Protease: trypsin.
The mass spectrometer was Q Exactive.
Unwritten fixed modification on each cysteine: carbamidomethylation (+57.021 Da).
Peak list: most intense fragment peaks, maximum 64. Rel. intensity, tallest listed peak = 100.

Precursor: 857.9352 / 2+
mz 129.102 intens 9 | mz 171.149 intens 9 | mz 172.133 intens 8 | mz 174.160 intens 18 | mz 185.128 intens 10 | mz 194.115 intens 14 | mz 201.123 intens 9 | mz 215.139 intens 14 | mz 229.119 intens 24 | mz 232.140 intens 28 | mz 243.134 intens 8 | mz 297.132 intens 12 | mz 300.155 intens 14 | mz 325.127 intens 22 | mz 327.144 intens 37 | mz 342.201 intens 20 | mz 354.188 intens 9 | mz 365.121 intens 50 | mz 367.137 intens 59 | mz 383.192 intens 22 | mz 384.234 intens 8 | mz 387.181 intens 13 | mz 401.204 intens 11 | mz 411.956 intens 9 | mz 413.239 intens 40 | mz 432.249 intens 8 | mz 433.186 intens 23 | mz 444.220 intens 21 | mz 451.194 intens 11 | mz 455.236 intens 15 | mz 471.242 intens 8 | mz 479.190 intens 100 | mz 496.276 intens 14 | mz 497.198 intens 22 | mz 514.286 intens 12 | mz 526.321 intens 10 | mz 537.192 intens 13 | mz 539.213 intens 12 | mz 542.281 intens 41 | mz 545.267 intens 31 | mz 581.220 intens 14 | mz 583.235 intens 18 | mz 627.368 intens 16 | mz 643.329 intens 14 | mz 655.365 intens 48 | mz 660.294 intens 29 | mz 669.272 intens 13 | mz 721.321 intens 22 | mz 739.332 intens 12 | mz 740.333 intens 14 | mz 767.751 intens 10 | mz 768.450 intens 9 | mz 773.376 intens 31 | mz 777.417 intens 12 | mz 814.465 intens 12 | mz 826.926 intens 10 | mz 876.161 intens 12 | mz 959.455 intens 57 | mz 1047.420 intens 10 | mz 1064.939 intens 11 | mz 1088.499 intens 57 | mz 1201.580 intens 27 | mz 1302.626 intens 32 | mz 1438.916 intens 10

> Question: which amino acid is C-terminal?
Arginine [R].

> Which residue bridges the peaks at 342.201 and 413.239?
A difference of 71.038 is observed; it matches alanine (A), residue mass 71.037.

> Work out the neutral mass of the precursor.
The value is 1713.856 Da, the product of (m/z − 1.00728) and 2.

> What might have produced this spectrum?
IDLATLEWIDTPDGR (0.99)

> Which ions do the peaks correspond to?
y2 (232.140), y4 (444.220), y5 (545.267), y6 (660.294), y7 (773.376), y8 (959.455), y9 (1088.499), y10 (1201.580), y11 (1302.626), b2 (229.119), b3 (342.201), b4 (413.239), b5 (514.286), b6 (627.368), b5-H2O (496.276), a2 (201.123), internal-DLA (300.155), internal-DLAT (401.204)